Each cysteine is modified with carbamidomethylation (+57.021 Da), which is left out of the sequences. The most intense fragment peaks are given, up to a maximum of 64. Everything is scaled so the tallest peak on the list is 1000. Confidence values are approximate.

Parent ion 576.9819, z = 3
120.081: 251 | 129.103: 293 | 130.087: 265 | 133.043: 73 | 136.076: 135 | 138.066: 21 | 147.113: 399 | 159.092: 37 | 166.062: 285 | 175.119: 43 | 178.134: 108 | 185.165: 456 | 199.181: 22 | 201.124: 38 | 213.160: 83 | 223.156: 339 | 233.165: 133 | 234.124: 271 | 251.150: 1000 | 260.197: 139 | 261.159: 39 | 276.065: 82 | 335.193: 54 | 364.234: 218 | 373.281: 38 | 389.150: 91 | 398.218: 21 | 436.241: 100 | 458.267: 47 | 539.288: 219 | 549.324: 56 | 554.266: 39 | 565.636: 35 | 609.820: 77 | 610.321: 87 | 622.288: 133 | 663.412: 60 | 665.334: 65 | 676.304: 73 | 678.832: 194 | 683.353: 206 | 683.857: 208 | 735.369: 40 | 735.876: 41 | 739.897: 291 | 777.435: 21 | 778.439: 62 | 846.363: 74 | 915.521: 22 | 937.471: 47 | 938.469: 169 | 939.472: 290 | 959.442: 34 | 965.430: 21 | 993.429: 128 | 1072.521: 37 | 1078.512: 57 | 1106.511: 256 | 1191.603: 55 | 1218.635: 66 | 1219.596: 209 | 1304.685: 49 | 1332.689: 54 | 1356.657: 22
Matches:
  LHLFSSEQREEIIK	firm, 99%
Molecular formula: C77H125N21O24; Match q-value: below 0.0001; From protein: DnaJ heat shock protein family (Hsp40) member C13 (Dnajc13, D4AFX7); Residues: 179-192; Species: Mus musculus; Measured neutral mass: 1727.924 Da
Peak identities: 147.113 y_1 +K | 260.197 y_2 +I | 373.281 y_3 +I | 915.521 y_7 | 458.267 y_7^2+ | 1218.635 y_10 +SSE | 609.820 y_10^2+ | 683.353 y_11^2+ +F | 739.897 y_12^2+ +L | 539.288 y_13^3+ +H | 251.150 b_2 +LH | 364.234 b_3 +L | 1356.657 b_11 | 678.832 b_11^2+ | 735.369 b_12^2+ +I | 129.103 y_1-H2O | 130.087 y_1-NH3 | 223.156 a_2 | 233.165 int(LF-CO) | 261.159 int(LF) | 398.218 int(HLF) | 120.081 Imm-F | 610.321 y_10^2+ isotope | 683.857 y_11^2+ isotope | 735.876 b_12^2+ isotope

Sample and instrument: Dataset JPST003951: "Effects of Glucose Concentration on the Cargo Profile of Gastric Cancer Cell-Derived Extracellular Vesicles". Sampled organism(s): Mus musculus. Sample details: strain: GAN-KP gastric cancer cells; material: extracellular vesicles from conditioned medium. The enzyme used for digestion was trypsin. Mass spectrometer used: Q Exactive.